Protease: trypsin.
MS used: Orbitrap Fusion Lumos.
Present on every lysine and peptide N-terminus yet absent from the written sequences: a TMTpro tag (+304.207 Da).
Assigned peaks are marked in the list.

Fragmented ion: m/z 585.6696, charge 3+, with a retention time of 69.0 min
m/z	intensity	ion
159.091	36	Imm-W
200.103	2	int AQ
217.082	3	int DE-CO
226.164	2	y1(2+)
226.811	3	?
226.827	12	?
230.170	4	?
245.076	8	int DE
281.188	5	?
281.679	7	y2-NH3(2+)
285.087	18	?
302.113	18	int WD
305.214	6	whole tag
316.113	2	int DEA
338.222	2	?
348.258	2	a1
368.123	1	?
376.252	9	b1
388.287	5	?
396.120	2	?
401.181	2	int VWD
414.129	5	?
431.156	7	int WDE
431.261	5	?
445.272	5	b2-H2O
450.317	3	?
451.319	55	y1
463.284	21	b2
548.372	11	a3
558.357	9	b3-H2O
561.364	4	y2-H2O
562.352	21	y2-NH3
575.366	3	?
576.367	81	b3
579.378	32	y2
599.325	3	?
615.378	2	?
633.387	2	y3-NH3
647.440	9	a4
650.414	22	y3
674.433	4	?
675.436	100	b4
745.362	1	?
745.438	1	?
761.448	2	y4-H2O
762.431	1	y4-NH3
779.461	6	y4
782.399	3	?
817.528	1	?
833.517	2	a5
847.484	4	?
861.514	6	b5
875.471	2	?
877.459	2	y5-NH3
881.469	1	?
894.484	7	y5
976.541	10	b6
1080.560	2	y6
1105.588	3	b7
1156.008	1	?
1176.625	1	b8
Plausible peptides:
#1 ASLVWDEAQK (near certain, 99%)
PTMs: only the fixed ones
Elemental formula: C67[13C]14H129N15[15N]4O23
Intensity explained: 85%
Bonds covered: 9 of 9
Precursor neutral mass: 1753.987 Da
Stretches of unproven order: none